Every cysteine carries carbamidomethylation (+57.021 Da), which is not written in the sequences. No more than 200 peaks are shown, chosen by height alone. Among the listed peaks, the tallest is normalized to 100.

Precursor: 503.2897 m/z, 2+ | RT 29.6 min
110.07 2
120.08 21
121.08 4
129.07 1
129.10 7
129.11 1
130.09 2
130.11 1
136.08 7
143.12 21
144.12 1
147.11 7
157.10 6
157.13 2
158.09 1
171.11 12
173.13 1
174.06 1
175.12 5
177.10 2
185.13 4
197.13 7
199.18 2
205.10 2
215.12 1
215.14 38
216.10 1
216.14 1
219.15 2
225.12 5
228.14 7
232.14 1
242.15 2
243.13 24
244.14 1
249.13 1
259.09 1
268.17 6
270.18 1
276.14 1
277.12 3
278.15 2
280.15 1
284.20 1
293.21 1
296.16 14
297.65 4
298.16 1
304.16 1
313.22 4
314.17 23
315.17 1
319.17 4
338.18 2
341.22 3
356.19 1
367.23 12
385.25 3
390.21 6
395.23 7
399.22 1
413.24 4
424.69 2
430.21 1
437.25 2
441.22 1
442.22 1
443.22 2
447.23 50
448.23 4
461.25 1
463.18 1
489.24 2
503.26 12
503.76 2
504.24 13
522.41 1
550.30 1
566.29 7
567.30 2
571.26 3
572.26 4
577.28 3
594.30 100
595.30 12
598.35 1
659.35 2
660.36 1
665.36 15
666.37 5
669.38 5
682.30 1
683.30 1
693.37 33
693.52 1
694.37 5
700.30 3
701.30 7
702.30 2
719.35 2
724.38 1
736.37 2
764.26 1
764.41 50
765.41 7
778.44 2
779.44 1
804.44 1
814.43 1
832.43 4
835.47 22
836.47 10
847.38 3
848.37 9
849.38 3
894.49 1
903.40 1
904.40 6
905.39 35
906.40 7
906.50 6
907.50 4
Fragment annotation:
129.11 → imm. R
136.08 → imm. Y
143.12 → a2
144.12 → a2 13C
158.09 → y1-NH3
171.11 → b2
175.12 → y1
228.14 → b3
313.22 → a4
338.18 → y2
341.22 → b4
437.25 → y3
566.29 → y4
567.30 → y4 13C
665.36 → y5
666.37 → y5 13C
778.44 → y6
835.47 → y7
836.47 → y7 13C
906.50 → y8
907.50 → y8 13C
Top candidate: VAGLVEVYR, probability 0.99
Modified residues: none
Elemental formula: C46H76N12O13
Theoretical neutral mass: 1004.5655 Da
Intensity explained: 17%
Bond coverage: 8 of 8
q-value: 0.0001
Apparently also in the isolation window: ELAVFGASGR, 2+, precursor 503.77. Ions: y2 232.14, b2 243.13, b3 314.17, y3 319.17, y4 390.21, b4 413.24, y5 447.23, y6 594.30, y7 693.37, y8 764.41

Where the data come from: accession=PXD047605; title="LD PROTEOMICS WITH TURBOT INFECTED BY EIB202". This sample is of Scophthalmus maximus origin. Turbot were injected intraperitoneally with PBS, live Edwardsiella piscicida EIB202, or inactivated EIB202 to test how immune stimulation changes the liver lipid droplet proteome. Liver lipid droplets were isolated 48 hours after injection and analysed by label-free quantitative proteomics. Sample details: material: liver lipid droplets; time: 48 hours post-injection; treatment: PBS injection (control). Protein digestion was performed with trypsin. Spectra were acquired by HCD fragmentation; the instrument was Q Exactive HF.